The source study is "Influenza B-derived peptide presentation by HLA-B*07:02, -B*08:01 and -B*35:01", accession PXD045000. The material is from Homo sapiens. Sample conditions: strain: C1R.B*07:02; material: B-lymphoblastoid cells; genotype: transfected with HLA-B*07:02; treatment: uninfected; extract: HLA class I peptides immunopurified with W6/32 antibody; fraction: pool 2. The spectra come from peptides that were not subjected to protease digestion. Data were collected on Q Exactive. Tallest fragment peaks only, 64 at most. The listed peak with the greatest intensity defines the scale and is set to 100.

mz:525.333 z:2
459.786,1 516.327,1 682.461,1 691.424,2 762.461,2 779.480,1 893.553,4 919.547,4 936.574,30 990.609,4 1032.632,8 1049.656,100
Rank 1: RPNPILARL
Assignment confidence: 90%
PTMs: none | Molecular formula: C47H84N16O11 | Cleavages seen: 5 of 8 | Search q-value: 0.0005 | Taxon: Homo sapiens | Order taken from the database: P2-N3, P4-L6
Ions assigned:
459.786 b8²⁺
516.327 p-H2O²⁺
682.461 y6
691.424 b6
762.461 b7
779.480 y7-NH3
893.553 y8
1049.656 p